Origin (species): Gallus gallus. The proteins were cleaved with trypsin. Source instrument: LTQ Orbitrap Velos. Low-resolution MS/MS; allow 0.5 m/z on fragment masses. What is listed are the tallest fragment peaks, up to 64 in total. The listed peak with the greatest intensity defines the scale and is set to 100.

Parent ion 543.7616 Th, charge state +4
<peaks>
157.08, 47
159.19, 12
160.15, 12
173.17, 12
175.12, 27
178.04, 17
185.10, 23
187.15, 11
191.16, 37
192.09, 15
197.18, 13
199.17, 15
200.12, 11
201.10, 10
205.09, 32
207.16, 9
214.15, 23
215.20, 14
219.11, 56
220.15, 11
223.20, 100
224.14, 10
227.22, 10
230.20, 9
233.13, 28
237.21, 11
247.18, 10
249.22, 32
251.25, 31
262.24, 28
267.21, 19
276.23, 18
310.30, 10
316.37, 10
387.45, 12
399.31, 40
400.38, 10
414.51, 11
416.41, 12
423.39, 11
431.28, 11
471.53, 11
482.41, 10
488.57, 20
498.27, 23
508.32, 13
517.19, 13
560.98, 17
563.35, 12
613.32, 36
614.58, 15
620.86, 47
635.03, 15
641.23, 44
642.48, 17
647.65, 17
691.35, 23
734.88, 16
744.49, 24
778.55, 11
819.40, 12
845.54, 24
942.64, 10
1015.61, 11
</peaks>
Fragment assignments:
* 175.12 = y1
* 262.24 = y2
* 399.31 = y3
* 498.27 = y4
* 613.32 = y5
* 744.49 = y6
* 845.54 = y7
* 423.39 = y7^2
* 620.86 = y10^2
* 249.22 = b2
* 563.35 = b5
* 819.40 = b7
* 157.08 = y1-H2O
* 691.35 = b6 or y17^3
* 400.38 = y3 13C
Call: TM(+15.99)NSLKQLYTMTMDVHSR
Confidence in the match: 99%
Lower-ranked matches: -
Mods: oxidation on M2 | Formula: C90H150N26O30S3 | Mass error: -0.0 ppm | Explained intensity: 31% | Cleavages seen: 11 of 17 | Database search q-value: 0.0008 | From protein: RNA cytidine acetyltransferase (NAT10, A0A8V1A820) | Stretches of unproven order: T1-M2, N3-L5, K6-Q7, Y9-M11